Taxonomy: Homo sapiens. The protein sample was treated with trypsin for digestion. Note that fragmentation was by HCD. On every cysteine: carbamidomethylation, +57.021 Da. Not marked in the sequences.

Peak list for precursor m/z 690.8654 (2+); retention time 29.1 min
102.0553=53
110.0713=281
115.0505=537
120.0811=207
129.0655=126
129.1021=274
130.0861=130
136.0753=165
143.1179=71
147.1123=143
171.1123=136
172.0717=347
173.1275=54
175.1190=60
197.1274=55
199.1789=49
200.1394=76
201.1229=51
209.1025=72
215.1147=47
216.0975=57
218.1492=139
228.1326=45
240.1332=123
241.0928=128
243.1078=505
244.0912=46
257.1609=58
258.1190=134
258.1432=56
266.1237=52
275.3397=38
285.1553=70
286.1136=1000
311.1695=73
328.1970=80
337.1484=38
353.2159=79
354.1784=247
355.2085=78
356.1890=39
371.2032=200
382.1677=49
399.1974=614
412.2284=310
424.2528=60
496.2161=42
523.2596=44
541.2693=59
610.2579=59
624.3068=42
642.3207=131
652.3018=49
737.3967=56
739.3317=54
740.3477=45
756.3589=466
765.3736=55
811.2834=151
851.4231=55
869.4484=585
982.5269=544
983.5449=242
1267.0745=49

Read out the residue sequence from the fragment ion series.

The precursor m/z of 690.8654 at charge 2+ translates to a neutral mass of 1379.716 Da.

The y-ion series, read from the C-terminus, with a start of 19.018 (water plus a proton):
y1 147.1123: +128.0945 = K
y2 218.1492: +71.0369 = A
y3 355.2085: +137.0593 = H
y4 412.2284: +57.0199 = G
y5 541.2693: +129.0409 = E
y6 642.3207: +101.0514 = T
y7 756.3589: +114.0382 = N
y8 869.4484: +113.0895 = L/I
y9 982.5269: +113.0785 = L/I
From the last y ion to the intact peptide (MH+): 398.20 = a stretch of undetermined residues

b series from the N-terminal end, starting value H+ (1.007):
b? 115.0505: +114.0432 = a mass that would fit N, or G + G
b? 172.0717: +57.0212 = G
b? 286.1136: +114.0419 = N
b? 399.1974: +113.0838 = L/I

These steps get as far as [114.0432]GNLLLNTEGHAK, leaving the gaps open. Each L may be isoleucine.

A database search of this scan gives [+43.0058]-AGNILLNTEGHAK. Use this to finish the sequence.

114.0432: [+43.0058]-A, 114.043 by calculation
Its calculated mass is 1379.716 Da, and the precursor gives 1379.716.

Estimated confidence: confident
Peak annotations:
mz,ion
147.11,y1
218.15,y2
355.21,y3
412.23,y4
541.27,y5
642.32,y6
756.36,y7
869.45,y8
982.53,y9
115.05,b1
172.07,b2
286.11,b3
399.20,b4
129.10,y1-18
130.09,y1-17
200.14,y2-18
201.12,y2-17
523.26,y5-18
624.31,y6-18
739.33,y7-17
851.42,y8-18
382.17,b4-17
258.12,a3
371.20,a4
209.10,internal HA
216.10,internal NT
228.13,internal NI
266.12,internal GHA
285.16,internal GNI
102.06,imm(E)
110.07,imm(H)